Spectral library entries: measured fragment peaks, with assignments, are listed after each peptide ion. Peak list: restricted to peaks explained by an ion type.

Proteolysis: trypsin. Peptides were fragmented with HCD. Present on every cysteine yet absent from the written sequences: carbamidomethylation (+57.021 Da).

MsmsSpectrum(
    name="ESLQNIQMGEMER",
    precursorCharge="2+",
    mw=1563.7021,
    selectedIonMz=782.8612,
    mz_array=np.array([175.119, 199.072, 200.138, 217.081, 228.135, 242.149, 243.109, 435.201, 440.211, 555.238, 621.264, 667.341, 752.305, 863.346, 880.361, 993.453, 1107.495, 1235.555]),
    intensity_array=np.array([18, 16, 7, 13, 42, 19, 15, 13, 15, 11, 86, 19, 81, 51, 100, 56, 85, 33]),
    ann=["y_1", "b_2-H2O", "NI-CO internal", "b_2", "NI internal", "LQ internal", "QN internal", "y_3", "b_4-H2O", "b_5-NH3", "y_5", "b_6-H2O", "y_6", "y_7-NH3", "y_7", "y_8", "y_9", "y_10"]
)
Match confidence: very high

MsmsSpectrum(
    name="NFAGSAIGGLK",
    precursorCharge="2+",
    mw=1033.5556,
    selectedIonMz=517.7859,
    mz_array=np.array([147.113, 234.123, 244.165, 245.092, 260.197, 262.118, 287.134, 299.172, 316.129, 317.219, 333.155, 374.239, 487.324, 558.362, 645.398, 702.412, 755.443, 773.450]),
    intensity_array=np.array([17, 96, 8, 19, 8, 36, 4, 7, 8, 10, 20, 36, 14, 12, 13, 75, 5, 100]),
    ann=["y_1", "a_2", "y_5 2+", "b_2-NH3", "y_2", "b_2", "AGSA internal", "AIGG internal", "b_3-NH3", "y_3", "b_3", "y_4", "y_5", "y_6", "y_7", "y_8", "y_9-H2O", "y_9"]
)
Match confidence: very high